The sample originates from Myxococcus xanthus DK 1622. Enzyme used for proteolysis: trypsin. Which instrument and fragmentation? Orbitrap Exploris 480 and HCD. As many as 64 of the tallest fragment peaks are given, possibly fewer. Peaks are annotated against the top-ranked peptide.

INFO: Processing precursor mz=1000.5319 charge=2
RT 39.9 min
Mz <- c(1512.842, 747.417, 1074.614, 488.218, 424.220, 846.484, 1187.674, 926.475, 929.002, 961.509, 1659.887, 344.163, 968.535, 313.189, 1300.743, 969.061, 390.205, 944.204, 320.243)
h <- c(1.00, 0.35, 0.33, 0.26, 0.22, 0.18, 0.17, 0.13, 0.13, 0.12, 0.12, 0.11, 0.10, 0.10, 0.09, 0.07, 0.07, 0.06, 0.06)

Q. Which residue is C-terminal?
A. Arginine [R].

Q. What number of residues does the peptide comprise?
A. A total of 18 residues.

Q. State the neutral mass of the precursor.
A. 1999.049 Da, found by subtracting 1.00728 from the m/z and multiplying the difference by 2.

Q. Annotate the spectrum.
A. y3 390.205, y6 747.417, y7 846.484, y8 961.509, y9 1074.614, y10 1187.674, y11 1300.743, y13 1512.842, y14 1659.887, b5 488.218, b9 926.475, b5-CH4SO 424.220, precursor-CH4SO²⁺ 968.535, int(PVM[Oxidation]) 344.163

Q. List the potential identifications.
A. {"SGPVM[Oxidation]PDLIIDVPLFSQR": "firm, 99%"}

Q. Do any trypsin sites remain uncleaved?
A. No.

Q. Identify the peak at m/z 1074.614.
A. The signal at m/z 1074.614 corresponds to y9, namely the last 9 residues (IDVPLFSQR), charge 1+.

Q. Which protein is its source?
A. Immunity MXAN-0049 protein domain-containing protein (MXAN_2099, Q1DAJ6), residues 21 to 38.

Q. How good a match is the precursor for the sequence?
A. The theoretical value, m/z 1000.5297, yields a relative error of +2.2 ppm.